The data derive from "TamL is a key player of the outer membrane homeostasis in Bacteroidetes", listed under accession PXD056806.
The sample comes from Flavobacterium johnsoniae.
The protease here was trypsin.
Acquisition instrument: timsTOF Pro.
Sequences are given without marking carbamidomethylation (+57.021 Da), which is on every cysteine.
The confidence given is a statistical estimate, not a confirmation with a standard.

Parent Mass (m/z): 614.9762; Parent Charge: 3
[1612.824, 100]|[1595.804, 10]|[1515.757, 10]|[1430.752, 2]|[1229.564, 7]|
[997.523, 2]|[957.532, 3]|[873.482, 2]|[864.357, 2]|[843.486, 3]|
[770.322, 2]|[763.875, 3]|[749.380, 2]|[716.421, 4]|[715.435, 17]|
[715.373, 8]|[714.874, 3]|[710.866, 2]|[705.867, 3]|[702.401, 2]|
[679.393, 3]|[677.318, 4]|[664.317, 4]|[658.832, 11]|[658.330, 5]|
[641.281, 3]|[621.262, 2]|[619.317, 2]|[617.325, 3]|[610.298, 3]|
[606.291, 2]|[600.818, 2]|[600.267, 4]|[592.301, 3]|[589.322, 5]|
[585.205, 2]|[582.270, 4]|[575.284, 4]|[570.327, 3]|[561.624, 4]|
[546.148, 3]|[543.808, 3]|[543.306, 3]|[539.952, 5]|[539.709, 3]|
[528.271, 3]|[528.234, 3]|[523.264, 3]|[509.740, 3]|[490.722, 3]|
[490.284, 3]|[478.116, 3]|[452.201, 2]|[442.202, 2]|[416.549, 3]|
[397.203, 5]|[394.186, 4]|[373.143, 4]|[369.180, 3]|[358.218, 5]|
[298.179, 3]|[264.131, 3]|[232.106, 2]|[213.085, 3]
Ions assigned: 213.09 is b2-H2O, 298.18 is int. PSL, 358.22 is y6 2+, 490.28 is y4, 528.23 is int. PSLDD, 528.27 is b5, 543.31 is y10 2+, 543.81 is y10 2+ 13C, 592.30 is y11-NH3 2+, 600.82 is y11 2+, 658.33 is y12 2+, 677.32 is b13 2+, 705.87 is y13-H2O 2+, 714.87 is y13 2+, 715.44 is y6, 749.38 is y14-H2O 2+, 843.49 is y7, 957.53 is y8, 997.52 is y9-NH3, 1515.76 is y14, 1595.80 is y15-NH3, 1612.82 is y15
Rank 1: ETPSLDDAGNQPKETIK
How sure: near certain, 99%
Mods: none
Calculated mass: 1841.9007 Da
Precursor mass error: +3.3 ppm
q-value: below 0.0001
Precursor neutral mass: 1841.907 Da
Order not fixed by the main ion series: E1-T2, A8-G9, P12-K13, E14-K17